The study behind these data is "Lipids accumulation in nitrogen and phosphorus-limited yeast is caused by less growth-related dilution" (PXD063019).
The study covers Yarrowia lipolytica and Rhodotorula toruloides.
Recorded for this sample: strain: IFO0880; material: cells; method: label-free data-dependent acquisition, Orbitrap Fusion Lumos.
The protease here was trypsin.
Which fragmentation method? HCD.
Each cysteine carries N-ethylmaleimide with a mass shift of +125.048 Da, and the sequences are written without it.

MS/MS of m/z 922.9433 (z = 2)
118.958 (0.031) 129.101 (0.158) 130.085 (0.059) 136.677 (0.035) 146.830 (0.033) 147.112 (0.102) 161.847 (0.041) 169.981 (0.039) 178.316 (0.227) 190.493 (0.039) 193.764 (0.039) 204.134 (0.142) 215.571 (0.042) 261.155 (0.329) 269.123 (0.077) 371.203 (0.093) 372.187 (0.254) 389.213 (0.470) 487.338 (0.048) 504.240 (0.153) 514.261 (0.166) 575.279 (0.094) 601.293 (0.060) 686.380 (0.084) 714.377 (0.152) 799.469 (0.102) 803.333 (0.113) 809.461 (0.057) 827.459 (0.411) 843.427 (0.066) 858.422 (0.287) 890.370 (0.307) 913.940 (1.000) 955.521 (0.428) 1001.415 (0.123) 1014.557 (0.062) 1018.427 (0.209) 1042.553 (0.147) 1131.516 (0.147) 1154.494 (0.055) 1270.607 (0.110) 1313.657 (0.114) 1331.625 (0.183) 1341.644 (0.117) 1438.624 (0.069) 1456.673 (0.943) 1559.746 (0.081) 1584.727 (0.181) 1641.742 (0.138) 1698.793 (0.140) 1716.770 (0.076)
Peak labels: {"147.112": "y1+ +K", "204.134": "y2+ +G", "261.155": "y3+ +G", "389.213": "y4+ +Q", "504.240": "y5+ +D", "575.279": "y6+ +A", "803.333": "y7+ +C", "890.370": "y8+ +S", "1018.427": "y9+ +Q", "1131.516": "y10+ +I", "1331.625": "y12+ +SL", "1559.746": "y14+ +VE", "858.422": "y15++ +R", "514.261": "b4+", "601.293": "b5+ +S", "714.377": "b6+ +L", "827.459": "b7+ +I", "955.521": "b8+ +Q", "1042.553": "b9+ +S", "1270.607": "b10+ +C", "1341.644": "b11+ +A", "1456.673": "b12+ +D", "1584.727": "b13+ +Q", "1641.742": "b14+ +G", "129.101": "y1-H2O+", "130.085": "y1-NH3+", "371.203": "y4-H2O+", "372.187": "y4-NH3+", "269.123": "b2-NH3+", "686.380": "a6+", "799.469": "a7+", "1014.557": "a9+", "1313.657": "a11+", "913.940": "precursor-H2O++"}
Suggested sequence: ERVESLIQSCADQGGK (0.99)
Modified residues: only the fixed ones; Calculated mass: 1843.8734 Da; Mass error: -0.7 ppm; Bond coverage: 14 of 15; Measured neutral mass: 1843.872 Da; Order taken from the database: V3-E4